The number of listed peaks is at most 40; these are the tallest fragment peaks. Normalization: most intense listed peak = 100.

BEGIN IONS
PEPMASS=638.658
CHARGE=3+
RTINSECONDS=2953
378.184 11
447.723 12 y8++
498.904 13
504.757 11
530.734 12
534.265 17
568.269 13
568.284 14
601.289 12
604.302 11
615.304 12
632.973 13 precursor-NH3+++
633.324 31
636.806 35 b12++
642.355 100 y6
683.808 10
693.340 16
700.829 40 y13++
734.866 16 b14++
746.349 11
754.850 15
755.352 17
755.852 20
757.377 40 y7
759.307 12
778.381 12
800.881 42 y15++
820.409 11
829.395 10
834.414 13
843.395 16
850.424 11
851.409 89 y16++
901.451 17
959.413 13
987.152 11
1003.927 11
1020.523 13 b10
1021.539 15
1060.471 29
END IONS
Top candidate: LVTSIGDVVNHDPVVGDR plus a sodium ion in place of a proton (+21.982 Da), site not determined
Match probability: 40%
Measured neutral mass: 1912.952 Da

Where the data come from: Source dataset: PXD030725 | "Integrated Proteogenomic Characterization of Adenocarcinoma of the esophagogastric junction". Biological source: Homo sapiens. Experimental condition: material: esophagogastric junction tissue. Proteins were proteolysed with trypsin. Mass spectrometer used: autoflex.